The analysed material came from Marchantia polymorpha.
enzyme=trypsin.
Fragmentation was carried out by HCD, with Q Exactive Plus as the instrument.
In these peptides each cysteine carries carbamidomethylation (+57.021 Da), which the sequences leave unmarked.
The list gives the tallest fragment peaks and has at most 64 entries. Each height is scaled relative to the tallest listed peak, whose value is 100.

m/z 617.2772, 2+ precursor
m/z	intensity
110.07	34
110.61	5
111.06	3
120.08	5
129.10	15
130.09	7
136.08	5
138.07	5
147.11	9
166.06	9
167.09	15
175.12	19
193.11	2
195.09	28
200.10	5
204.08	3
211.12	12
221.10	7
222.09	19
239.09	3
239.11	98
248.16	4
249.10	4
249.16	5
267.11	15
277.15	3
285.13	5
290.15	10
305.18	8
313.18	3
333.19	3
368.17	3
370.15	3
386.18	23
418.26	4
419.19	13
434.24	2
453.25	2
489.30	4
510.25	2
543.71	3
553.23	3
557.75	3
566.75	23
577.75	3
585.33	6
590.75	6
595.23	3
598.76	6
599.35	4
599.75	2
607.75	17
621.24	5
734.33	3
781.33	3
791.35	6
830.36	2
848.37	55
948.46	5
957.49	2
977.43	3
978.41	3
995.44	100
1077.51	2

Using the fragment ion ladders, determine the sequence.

Precursor neutral mass is 1232.540 Da (m/z 617.2772, charge state 2+).

y ions read from the C-terminal end; the starting point is water plus a proton (19.018):
y1 175.12: +156.10 = R
y2 290.15: +115.03 = D
y3 419.19: +129.04 = E
y5 621.24: +202.05 = a gap (could be D + S, in either order)
y6 734.33: +113.09 = L/I
y7 791.35: +57.02 = G
y8 848.37: +57.02 = G
y9 995.44: +147.07 = F
Subtracting the last y ion from MH+: 238.11 = a gap (could be H + T, in either order)

b ladder as read from the N-terminus, with a proton (1.007) as the base:
b2 239.11: +238.10 = a gap (could be H + T, in either order)
b3 386.18: +147.07 = F

Combined: [238.10 Da]FGGL[202.05 Da]EDR. These steps give only the mass of each gap. L = Leu or Ile.

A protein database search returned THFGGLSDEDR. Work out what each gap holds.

- TH: calculated 238.107, observed 238.10
- SD: calculated 202.059, observed 202.05
The peptide's calculated mass is 1232.542 Da.

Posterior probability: 0.99
Marked peaks: 175.12 (y1), 290.15 (y2), 419.19 (y3), 621.24 (y5), 734.33 (y6), 791.35 (y7), 848.37 (y8), 995.44 (y9), 566.75 (y10 2+), 239.11 (b2), 386.18 (b3), 830.36 (y8-H2O), 977.43 (y9-H2O), 978.41 (y9-NH3), 557.75 (y10-H2O 2+), 221.10 (b2-H2O), 368.17 (b3-H2O), 211.12 (a2), 285.13 (int HF), 110.07 (Imm-H), 120.08 (Imm-F)